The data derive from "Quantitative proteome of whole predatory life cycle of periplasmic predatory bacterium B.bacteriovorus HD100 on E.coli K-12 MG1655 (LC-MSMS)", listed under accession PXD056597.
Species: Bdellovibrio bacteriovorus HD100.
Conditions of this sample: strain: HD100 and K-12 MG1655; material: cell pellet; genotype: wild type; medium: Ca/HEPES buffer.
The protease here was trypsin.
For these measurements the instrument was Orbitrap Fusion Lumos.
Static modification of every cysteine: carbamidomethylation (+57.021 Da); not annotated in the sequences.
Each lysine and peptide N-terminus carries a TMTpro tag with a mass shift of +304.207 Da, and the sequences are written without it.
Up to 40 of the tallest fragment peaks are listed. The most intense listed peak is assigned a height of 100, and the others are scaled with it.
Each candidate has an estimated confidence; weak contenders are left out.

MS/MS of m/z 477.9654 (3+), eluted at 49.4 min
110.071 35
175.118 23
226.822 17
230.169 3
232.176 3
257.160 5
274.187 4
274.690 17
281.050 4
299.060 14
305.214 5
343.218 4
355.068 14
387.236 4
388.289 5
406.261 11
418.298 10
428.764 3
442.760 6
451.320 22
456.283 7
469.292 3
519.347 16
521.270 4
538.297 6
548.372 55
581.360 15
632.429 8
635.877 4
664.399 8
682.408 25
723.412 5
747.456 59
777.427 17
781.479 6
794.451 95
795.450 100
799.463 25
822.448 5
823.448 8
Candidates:
* TILDHPK | very strong, 99%
PTMs: only the fixed ones
Chemical formula: C53[13C]14H112N12[15N]4O17
Monoisotopic mass: 1430.8742 Da
Matched intensity: 35%
Bond coverage: 6 of 6
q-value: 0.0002
Protein match: Pyruvate carboxylase (Bd3861, Q6MGR3)
Residues: 426-432
Measured neutral mass: 1430.874 Da
Identified fragments: 451.320 = y1+; 548.372 = y2+; 274.690 = y2++; 343.218 = y3++; 406.261 = b1+; 519.347 = b2+; 632.429 = b3+; 747.456 = b4+; 442.760 = b5++; 110.071 = H immonium; 305.214 = whole tag